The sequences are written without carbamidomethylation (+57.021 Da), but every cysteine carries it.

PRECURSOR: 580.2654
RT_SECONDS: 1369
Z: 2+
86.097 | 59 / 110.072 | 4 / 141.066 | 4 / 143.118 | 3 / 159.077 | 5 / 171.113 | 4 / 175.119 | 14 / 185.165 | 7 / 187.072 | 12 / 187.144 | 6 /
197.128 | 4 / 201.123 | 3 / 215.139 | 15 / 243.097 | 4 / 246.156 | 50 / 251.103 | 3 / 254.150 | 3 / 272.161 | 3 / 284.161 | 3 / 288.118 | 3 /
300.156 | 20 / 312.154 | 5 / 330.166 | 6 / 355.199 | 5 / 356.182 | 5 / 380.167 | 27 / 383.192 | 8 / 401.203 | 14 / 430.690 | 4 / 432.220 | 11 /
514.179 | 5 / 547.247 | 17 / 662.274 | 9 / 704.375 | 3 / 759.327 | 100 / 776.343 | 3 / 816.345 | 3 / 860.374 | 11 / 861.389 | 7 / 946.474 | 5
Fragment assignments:
imm. L/I	86.097
a2	159.077
y1	175.119
b2	187.072
int(LT-CO)	187.144
int(LT-H2O)	197.128
int(LT)	215.139
y2	246.156
a3	272.161
b3	300.156
int(DLT-H2O)	312.154
int(DLT)	330.166
y7 2+	380.167
b4-H2O	383.192
b4	401.203
y8 2+	430.690
y4	432.220
int(PDDAD)	514.179
y5	547.247
y6	662.274
y7	759.327
y8	860.374
Leading candidate: ADLTPDDADAR [almost certain]
Mods: none; Formula: C46H74N14O21; Calculated monoisotopic mass: 1158.5153 Da; Error: +0.8 ppm; Matched intensity: 85%; Backbone bonds with an ion: 8 of 10; Source protein: 2,3,4,5-tetrahydropyridine-2-carboxylate N-succinyltransferase (dapD, Q0RCS7); Location: 24-34; Residues the ladder does not order: A1-D2, A8-D9

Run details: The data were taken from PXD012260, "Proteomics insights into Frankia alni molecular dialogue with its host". The sample was sourced from Frankia alni ACN14a. Experimental condition: strain: ACN14a. Enzyme used for proteolysis: trypsin. Acquisition was done on Q Exactive.